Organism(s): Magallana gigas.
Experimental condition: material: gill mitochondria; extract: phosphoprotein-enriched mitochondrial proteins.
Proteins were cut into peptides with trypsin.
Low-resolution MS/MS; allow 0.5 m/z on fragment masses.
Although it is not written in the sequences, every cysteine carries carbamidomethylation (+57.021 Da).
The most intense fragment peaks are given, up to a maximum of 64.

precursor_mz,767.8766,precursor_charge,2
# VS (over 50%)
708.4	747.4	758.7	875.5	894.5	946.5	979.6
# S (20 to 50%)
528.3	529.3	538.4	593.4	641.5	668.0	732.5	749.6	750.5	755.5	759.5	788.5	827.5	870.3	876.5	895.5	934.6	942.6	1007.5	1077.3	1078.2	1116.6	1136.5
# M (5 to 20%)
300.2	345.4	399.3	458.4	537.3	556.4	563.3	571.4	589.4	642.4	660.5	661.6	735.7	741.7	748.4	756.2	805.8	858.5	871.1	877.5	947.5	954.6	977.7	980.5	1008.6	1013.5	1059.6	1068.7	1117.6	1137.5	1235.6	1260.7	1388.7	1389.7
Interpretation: AEVVELWDGNFQK
Confidence in the match: firm
Share of listed intensity explained: 40%
Order taken from the database: G9-F11
Fragment annotation: 593.4 y5+; 708.4 y6+; 894.5 y7+; 1007.5 y8+; 1136.5 y9+; 1235.6 y10+; 668.0 y11++; 732.5 y12++; 300.2 b3+; 399.3 b4+; 528.3 b5+; 641.5 b6+; 827.5 b7+; 942.6 b8+; 1260.7 b11+; 1388.7 b12+; 758.7 prec-H2O++; 642.4 b6+ isotope; 895.5 y7+ isotope; 1008.6 y8+ isotope; 1137.5 y9+ isotope; 1389.7 b12+ isotope